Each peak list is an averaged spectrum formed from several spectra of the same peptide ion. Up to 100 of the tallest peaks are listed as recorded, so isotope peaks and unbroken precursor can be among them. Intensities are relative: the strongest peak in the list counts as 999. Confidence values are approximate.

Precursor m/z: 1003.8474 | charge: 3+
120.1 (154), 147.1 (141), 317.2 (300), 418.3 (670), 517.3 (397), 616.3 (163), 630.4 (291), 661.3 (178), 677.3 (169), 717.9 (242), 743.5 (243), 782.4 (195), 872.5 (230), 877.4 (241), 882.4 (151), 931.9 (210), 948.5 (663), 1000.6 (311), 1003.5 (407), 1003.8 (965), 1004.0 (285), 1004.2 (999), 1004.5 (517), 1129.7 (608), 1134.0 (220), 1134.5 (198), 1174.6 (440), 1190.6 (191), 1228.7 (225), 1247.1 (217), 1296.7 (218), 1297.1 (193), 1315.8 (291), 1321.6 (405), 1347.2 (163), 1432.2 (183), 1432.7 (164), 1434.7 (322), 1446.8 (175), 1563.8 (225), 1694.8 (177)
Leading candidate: Q[Gln->pyro-Glu]FAPIHAEAPEFIEMSVEQEILVTGIK (99%)
PTMs: cyclisation to pyroglutamate on Q1 | Calculated monoisotopic mass: 3008.5205 Da | Matched intensity: 69% | Cleavages seen: 18 of 26 | Protein: ATP synthase F(1) complex catalytic subunit beta, mitochondrial (Atp5f1b, P10719)
Peak labels:
y1 +K: 147.1
y3 +GI: 317.2
y4 +T: 418.3
y5 +V: 517.3
y6 +L: 630.4
y7 +I: 743.5
y8 +E: 872.5
y9 +Q: 1000.6
y10 +E: 1129.7
y11 +V: 1228.7
y12 +S: 1315.8
y13 +M: 1446.8
b6: 677.3
b8 +AE: 877.4
b9 +A: 948.5
b11 +PE: 1174.6
b12 +F: 1321.6
b12 2+: 661.3
b13 +I: 1434.7
b13 2+: 717.9
b14 +E: 1563.8
b14 2+: 782.4
b15 +M: 1694.8
b20 2+: 1134.0
b21 2+ +I: 1190.6
b22 2+ +L: 1247.1
b23 2+ +V: 1296.7
b24 2+ +T: 1347.2
b26 2+ +GI: 1432.2
b16-H2O 2+: 882.4
b17-H2O 2+: 931.9
immonium F: 120.1

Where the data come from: The sample was prepared from Rattus norvegicus. Fragmentation: CID. Fragments were measured at unit resolution, so match them within 0.5 m/z.